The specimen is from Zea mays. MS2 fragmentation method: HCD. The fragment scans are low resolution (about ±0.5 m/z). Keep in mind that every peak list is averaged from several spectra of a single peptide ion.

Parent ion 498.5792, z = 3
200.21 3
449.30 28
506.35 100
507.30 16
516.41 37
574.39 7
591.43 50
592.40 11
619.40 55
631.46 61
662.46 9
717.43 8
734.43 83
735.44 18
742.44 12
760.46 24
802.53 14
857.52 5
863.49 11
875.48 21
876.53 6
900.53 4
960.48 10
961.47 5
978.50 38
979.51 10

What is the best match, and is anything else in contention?
RYEGLDEDIDLR
How sure: high

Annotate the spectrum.
* 449.30 = b3
* 506.35 = b4
* 507.30 = b4 iso1
* 516.41 = y4
* 591.43 = a5
* 619.40 = b5
* 631.46 = y5
* 717.43 = b6-NH3
* 734.43 = b6
* 735.44 = b6 iso1
* 742.44 = y6-H2O
* 760.46 = y6
* 857.52 = y7-H2O
* 863.49 = b7
* 875.48 = y7
* 876.53 = y7 iso1
* 960.48 = b8-H2O
* 978.50 = b8
* 979.51 = b8 iso1

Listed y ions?
y4, y5, y6 and y7.

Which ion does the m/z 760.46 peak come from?
m/z 760.46 is labelled y6, which refers to the last 6 residues (EDIDLR), charge 1+.